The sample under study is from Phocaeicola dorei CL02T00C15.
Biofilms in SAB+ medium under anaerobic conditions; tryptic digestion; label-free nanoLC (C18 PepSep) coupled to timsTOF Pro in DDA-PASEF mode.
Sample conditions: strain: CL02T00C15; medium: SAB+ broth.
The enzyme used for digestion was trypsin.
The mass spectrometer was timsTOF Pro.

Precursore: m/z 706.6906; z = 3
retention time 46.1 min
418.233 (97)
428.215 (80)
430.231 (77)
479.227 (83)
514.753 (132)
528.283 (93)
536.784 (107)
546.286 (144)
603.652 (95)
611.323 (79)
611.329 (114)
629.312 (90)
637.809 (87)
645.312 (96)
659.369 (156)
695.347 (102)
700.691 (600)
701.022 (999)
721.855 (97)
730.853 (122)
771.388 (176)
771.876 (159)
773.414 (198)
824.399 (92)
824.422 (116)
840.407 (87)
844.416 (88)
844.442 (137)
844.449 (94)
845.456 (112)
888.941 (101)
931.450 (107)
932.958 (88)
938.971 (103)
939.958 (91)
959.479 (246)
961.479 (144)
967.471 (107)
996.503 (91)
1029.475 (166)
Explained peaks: 418.233 is y4, 546.286 is y5 +Q, 659.369 is y6 +L, 773.414 is y7 +N, 844.449 is y8 +A, 959.479 is y9 +D, 536.784 is y10++ +L, 771.388 is y14++, 938.971 is y17++ +TPH, 637.809 is b11++, 528.283 is y5-H2O, 479.227 is b8-H2O++, 1029.475 is b9-NH3, 514.753 is b9-H2O++, 700.691 is parent-H2O+++, 701.022 is parent-NH3+++
Interpretation: QLTPHPWDALDANLQVGDK
Assignment confidence: 0.99
Alternatives: -
Modified residues: none | Chemical formula: C94H144N26O30 | Calculated mass: 2117.0542 Da | Error: -2.0 ppm | Matched intensity: 58% | Bond coverage: 9 of 18 | Observed mass: 2117.050 Da | Residues the ladder does not order: Q1-L2, T3-H5, P6-A9, V16-K19